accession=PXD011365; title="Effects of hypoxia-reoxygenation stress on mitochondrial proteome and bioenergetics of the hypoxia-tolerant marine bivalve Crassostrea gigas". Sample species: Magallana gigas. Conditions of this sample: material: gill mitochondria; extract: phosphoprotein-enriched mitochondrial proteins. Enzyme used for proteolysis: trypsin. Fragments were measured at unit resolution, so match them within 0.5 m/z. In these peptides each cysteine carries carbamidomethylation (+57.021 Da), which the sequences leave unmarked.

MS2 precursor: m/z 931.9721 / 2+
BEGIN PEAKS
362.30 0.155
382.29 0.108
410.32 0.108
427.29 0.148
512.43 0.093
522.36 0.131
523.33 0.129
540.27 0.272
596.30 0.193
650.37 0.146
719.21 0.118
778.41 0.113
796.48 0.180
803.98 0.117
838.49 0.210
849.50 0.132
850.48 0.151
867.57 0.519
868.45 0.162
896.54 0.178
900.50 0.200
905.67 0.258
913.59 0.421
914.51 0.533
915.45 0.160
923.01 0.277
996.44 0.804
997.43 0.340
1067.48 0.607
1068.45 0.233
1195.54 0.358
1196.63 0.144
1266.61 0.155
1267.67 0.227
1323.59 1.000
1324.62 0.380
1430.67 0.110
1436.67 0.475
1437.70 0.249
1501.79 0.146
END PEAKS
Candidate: AGQGIIGAQAGTNQYASQK (confidence 99%)
PTMs: none
Theoretical neutral mass: 1861.9282 Da
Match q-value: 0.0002
Taxon: Magallana gigas
Precursor neutral mass: 1861.930 Da
Order not shown by the fragments: A1-Q3, G4-I5, G11-T12, N13-Q14, S17-K19
Marked peaks: 362.30: y3, 410.32: b5-NH3, 427.29: b5, 522.36: b6-H2O, 540.27: b6, 596.30: y5, 650.37: b8-H2O, 778.41: b9-H2O, 796.48: b9, 803.98: y16²⁺, 838.49: y7, 849.50: b10-H2O, 850.48: b10-NH3, 867.57: b10, 868.45: b10 isotope, 896.54: y18²⁺ or a11, 923.01: precursor-H2O²⁺, 996.44: y9, 997.43: y9 isotope, 1067.48: y10, 1068.45: y10 isotope, 1195.54: y11, 1196.63: y11 isotope, 1266.61: y12, 1267.67: b14, 1323.59: y13, 1324.62: y13 isotope, 1430.67: b15, 1436.67: y14, 1437.70: y14 isotope, 1501.79: b16